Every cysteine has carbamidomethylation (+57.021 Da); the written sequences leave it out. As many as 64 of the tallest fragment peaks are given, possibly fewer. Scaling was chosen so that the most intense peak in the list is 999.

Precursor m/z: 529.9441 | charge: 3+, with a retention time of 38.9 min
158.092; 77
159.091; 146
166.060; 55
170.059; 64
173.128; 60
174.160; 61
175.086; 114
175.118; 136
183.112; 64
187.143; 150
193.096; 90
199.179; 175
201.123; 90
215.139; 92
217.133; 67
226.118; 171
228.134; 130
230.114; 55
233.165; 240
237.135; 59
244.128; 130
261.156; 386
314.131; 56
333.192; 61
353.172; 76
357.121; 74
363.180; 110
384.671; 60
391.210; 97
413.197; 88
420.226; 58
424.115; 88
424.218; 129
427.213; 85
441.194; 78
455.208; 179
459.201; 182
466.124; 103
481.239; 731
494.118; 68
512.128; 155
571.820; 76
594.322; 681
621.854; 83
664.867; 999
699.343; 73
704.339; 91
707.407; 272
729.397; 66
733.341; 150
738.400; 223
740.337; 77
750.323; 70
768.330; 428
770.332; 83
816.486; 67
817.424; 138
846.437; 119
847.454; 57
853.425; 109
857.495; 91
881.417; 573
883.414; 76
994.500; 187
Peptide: M(+15.99)GLHPSEIIIGYNK (very strong)
Molecular formula: C71H114N18O21S; Calculated mass: 1586.8127 Da; Share of listed intensity explained: 43%; Cleavages seen: 7 of 13; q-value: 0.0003; Observed mass: 1586.810 Da; Residues whose order the peaks leave open: M1-H4, P5-E7, N13-K14
Ion assignments: {"y2-17": 244.13, "y2": 261.16, "b7(2+)": 384.67, "b4-64": 391.21, "y3": 424.22, "a4": 427.21, "b4": 455.21, "y4": 481.24, "y5": 594.32, "b7-64": 704.34, "y6": 707.41, "a7": 740.34, "b7-18": 750.32, "b7": 768.33, "a8": 853.43, "b8": 881.42, "b9": 994.50}

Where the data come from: Biological source: Nicotiana benthamiana. The study asks how TOR kinase regulates the chloroplast ppGpp synthase RSH3. Proteomic runs in Nicotiana benthamiana leaves test proximity labelling of proteins by TurboID-LST8 against a TurboID-YFP control (with or without co-expressed RSH3-GFP, 30 min or 2 h biotin). They also map phosphosites on immunoprecipitated RSH3 N-terminal region-GFP after TOR inhibition with AZD-8055 or a mock control. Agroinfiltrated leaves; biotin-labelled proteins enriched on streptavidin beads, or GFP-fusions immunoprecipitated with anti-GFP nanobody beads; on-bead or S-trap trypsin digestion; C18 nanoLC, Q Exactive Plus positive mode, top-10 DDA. Experimental condition: material: leaf; treatment: biotin labelling; time: 30 min; extract: streptavidin enrichment of biotinylated proteins. Peptides were generated by digestion with trypsin. Frag. method: HCD.